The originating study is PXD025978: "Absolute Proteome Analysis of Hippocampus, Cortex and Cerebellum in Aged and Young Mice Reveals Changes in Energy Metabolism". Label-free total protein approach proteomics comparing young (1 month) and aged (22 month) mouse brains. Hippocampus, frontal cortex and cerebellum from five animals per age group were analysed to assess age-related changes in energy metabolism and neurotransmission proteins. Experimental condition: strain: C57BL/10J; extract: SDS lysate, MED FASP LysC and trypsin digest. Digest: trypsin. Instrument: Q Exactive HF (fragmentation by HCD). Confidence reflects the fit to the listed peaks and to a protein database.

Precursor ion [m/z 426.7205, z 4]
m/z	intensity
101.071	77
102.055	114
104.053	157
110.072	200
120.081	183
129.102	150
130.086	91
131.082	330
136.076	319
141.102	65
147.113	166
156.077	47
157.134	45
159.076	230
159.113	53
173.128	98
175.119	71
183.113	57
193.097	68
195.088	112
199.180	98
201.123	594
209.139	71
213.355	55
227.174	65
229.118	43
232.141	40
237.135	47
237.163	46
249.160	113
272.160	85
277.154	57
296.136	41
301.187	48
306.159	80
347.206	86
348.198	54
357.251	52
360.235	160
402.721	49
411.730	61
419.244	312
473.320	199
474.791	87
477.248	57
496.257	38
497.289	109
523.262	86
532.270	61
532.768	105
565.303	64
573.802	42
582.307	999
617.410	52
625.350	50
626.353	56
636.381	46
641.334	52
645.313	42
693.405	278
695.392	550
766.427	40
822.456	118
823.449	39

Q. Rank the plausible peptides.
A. DLGHTVQMEGYLGRK
P(correct): 99%
Close rivals: none in contention

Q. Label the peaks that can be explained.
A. 147.11 y1; 360.24 y3; 473.32 y4; 237.16 y4²⁺; 636.38 y5; 693.41 y6; 347.21 y6²⁺; 411.73 y7²⁺; 477.25 y8²⁺; 641.33 y11²⁺; 229.12 b2; 129.10 y1-H2O; 130.09 y1-NH3; 402.72 y7-H2O²⁺; 532.27 y9-H2O²⁺; 532.77 y9-NH3²⁺; 201.12 a2; 195.09 internal GH; 249.16 internal YL-CO; 277.15 internal YL; 296.14 internal GHT; 101.07 imm. Q; 102.06 imm. E; 104.05 imm. M; 110.07 imm. H; 136.08 imm. Y
Apparently also in the isolation window: SAIYLMR (2+, m/z 427.23): 159.08 b2; 175.12 y1; 272.16 b3; 306.16 y2; 419.24 y3; 582.31 y4; 695.39 y5; 766.43 y6